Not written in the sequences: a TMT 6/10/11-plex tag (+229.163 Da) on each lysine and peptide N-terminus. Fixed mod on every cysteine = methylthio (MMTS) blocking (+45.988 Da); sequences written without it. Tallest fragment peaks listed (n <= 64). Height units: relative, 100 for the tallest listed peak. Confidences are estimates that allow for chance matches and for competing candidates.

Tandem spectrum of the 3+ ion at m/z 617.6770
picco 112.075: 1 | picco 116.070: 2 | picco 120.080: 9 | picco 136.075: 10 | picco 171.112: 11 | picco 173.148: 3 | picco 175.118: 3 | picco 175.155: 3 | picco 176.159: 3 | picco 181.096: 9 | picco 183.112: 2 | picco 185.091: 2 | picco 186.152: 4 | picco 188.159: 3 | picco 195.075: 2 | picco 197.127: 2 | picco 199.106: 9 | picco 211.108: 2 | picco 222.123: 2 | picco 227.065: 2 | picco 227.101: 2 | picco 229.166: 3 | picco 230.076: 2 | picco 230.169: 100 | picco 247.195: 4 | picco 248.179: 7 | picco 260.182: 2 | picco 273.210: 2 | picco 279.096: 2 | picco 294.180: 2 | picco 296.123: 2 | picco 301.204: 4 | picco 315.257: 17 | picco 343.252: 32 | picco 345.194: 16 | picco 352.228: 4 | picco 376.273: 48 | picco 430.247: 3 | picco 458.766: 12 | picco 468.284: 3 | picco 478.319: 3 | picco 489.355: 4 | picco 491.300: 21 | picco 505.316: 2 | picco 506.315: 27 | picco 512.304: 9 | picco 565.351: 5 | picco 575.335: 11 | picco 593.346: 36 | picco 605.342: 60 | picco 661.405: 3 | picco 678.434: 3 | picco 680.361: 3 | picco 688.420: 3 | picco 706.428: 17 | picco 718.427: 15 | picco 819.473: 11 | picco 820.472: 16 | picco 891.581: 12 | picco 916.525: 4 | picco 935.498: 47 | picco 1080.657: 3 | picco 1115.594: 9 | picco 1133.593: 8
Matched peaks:
mz,ion
136.075,immonium Y
171.112,int. PT-CO
181.096,int. PT-H2O
199.106,int. PT
230.076,int. ND
230.169,whole tag
315.257,a1
343.252,b1
376.273,y1
458.766,y6++
478.319,a2
491.300,y2
506.315,b2
565.351,a3
575.335,b3-H2O
593.346,b3
605.342,y3
678.434,a4
688.420,b4-H2O
706.428,b4
718.427,y4
819.473,y5
820.472,b5
916.525,y6
935.498,b6
1115.594,b8-H2O
1133.593,b8
Proposed peptides:
* LYSLNDPTLNDK (confidence 99%)
Modified residues: only the fixed ones; Chemical formula: C77[13C]8H137N17[15N]2O26; Error: -5.4 ppm; Cleavages seen: 11 of 11; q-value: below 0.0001; Neutral mass: 1850.009 Da; Residues the ladder does not order: none

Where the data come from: Organisms in this study: Mus musculus and Rattus norvegicus. The study asks how soluble guanylyl cyclase (GC1) alpha subunit transfers nitrosothiols to other proteins (transnitrosation) under oxidative stress, including to oxidized thioredoxin 1 and RhoA. Cysteine S-nitrosation targets were identified by TMT-labelled quantitative proteomics with biotin-switch enrichment of modified peptides. Digest: trypsin. Data were collected on Q Exactive HF.